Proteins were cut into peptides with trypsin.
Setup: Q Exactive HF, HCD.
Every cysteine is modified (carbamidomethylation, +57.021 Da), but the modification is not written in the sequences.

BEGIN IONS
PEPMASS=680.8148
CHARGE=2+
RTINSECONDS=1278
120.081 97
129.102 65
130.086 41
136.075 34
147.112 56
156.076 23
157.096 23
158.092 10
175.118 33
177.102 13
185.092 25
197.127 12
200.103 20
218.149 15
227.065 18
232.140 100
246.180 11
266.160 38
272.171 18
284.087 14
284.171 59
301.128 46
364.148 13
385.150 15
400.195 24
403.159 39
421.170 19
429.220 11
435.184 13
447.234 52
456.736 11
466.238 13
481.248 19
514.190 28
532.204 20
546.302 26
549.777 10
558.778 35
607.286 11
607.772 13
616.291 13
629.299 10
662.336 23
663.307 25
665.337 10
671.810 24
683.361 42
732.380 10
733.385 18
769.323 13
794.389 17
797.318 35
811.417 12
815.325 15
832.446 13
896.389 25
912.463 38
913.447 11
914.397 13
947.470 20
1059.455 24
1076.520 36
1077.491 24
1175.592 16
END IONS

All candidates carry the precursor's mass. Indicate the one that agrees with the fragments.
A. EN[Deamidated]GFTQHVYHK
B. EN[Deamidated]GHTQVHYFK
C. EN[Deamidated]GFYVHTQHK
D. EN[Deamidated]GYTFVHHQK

Final answer: A, EN[Deamidated]GFTQHVYHK. Count the b and y ions that match: 12 for A, 4 for B, 7 for C and 4 for D.

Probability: 99%
Fragment ions: 120.08 -> imm(F) | 129.10 -> y1-18 | 130.09 -> y1-17 | 136.08 -> imm(Y) | 147.11 -> y1 | 227.07 -> b2-18 | 266.16 -> y2-18 | 284.09 -> b3-18 | 284.17 -> y2 | 301.13 -> internal YH | 400.20 -> internal HVY | 421.17 -> internal N[Deamidated]GFT | 429.22 -> y3-18 | 447.23 -> y3 | 456.74 -> y7^2 | 466.24 -> internal TQHV | 532.20 -> b5-18 | 546.30 -> y4 | 549.78 -> y9-18^2 | 558.78 -> y9^2 | 607.29 -> y10-18^2 | 616.29 -> y10^2 | 671.81 -> parent-18^2 | 683.36 -> y5 | 794.39 -> y6-17 | 797.32 -> b7-18 | 811.42 -> y6 | 815.33 -> b7 | 896.39 -> b8-18 | 912.46 -> y7 | 914.40 -> b8 | 1059.46 -> b9-18